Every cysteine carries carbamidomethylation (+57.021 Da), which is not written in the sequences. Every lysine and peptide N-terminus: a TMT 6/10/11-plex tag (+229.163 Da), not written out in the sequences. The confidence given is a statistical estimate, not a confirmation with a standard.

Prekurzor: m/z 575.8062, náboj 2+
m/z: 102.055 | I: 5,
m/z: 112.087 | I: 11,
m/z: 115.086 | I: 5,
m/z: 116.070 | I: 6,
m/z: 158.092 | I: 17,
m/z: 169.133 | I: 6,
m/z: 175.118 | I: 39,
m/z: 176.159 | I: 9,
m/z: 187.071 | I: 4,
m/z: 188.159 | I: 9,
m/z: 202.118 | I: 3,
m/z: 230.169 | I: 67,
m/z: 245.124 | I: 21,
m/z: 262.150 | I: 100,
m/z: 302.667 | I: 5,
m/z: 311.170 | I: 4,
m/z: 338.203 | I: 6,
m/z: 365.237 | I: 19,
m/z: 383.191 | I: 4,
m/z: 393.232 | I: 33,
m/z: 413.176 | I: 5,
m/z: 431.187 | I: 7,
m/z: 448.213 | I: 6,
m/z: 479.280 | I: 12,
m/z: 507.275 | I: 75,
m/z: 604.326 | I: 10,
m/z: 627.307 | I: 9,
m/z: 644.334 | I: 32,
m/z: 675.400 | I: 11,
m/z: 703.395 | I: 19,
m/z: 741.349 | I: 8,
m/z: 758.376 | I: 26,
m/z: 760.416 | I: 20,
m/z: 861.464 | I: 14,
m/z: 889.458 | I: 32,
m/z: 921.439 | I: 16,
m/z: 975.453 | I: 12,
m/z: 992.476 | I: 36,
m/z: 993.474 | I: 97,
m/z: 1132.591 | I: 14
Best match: YNPVGESR
Certainty: 0.99
Mods: only the fixed ones | Calculated monoisotopic mass: 1149.5981 Da | Bonds covered: 7 of 7 | Source protein: AMP deaminase (NEMVEDRAFT_v1g188407, A7SD62) | Residues: 236-243 | Taxon: Nematostella vectensis
Ion assignments: y(1) +R = 175.118; y(2) +S = 262.150; y(4) +GE = 448.213; y(6) +PV = 644.334; y(7) +N = 758.376; b(1) +Y = 393.232; b(2) +N = 507.275; b(3) +P = 604.326; b(4) +V = 703.395; b(5) +G = 760.416; b(6) +E = 889.458; y(1)-NH3 = 158.092; y(2)-NH3 = 245.124; y(4)-NH3 = 431.187; y(6)-NH3 = 627.307; y(7)-NH3 = 741.349; a(1) = 365.237; a(2) = 479.280; a(4) = 675.400; a(6) = 861.464; int. GE = 187.071; int. NPV = 311.170; int. PVGE = 383.191; Imm-E = 102.055; Imm-R-NH3 = 112.087; cleaved tag = 230.169

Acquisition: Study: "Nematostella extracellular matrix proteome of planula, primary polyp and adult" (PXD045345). The biological source of the sample is Nematostella vectensis. Sample details: material: decellularized mesoglea (extracellular matrix). Protease for the digest: trypsin. Acquired on Q Exactive.